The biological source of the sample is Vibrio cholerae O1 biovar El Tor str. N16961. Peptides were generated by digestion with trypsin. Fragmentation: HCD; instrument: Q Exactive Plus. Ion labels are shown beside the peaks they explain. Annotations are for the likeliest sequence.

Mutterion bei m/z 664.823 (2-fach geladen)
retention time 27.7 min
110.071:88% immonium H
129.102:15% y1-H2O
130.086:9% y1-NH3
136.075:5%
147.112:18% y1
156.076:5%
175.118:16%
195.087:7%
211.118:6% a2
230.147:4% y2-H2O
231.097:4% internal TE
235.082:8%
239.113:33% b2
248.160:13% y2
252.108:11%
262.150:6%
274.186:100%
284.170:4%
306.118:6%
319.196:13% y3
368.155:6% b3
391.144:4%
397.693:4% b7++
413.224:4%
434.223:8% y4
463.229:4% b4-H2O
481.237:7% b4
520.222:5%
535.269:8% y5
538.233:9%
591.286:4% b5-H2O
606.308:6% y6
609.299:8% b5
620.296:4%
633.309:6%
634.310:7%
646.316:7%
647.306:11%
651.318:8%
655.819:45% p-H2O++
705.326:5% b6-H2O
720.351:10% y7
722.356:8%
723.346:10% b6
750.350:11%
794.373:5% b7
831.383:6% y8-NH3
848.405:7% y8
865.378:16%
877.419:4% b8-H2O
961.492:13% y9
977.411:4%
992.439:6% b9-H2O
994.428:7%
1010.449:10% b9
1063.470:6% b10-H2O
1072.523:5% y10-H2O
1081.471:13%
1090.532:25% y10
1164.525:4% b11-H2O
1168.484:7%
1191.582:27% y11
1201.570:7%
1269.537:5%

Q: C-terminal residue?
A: Lysine, i.e. K.

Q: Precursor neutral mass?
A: A neutral mass of 1327.631 Da follows from (m/z − 1.00728) × 2.

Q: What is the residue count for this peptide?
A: 12 residues long.

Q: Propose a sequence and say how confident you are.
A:
1. HTELQNATDATK | 99%

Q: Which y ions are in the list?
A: y1, y2, y3, y4, y5, y6, y7, y8, y9, y10 and y11.

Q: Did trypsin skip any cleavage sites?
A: Missed sites: 0.

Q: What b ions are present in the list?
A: b2, b3, b4, b5, b6, b7 and b9.

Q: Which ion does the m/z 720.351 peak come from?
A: m/z: 720.351 | Ion: y7 | Description: the last 7 residues (NATDATK), charge 1+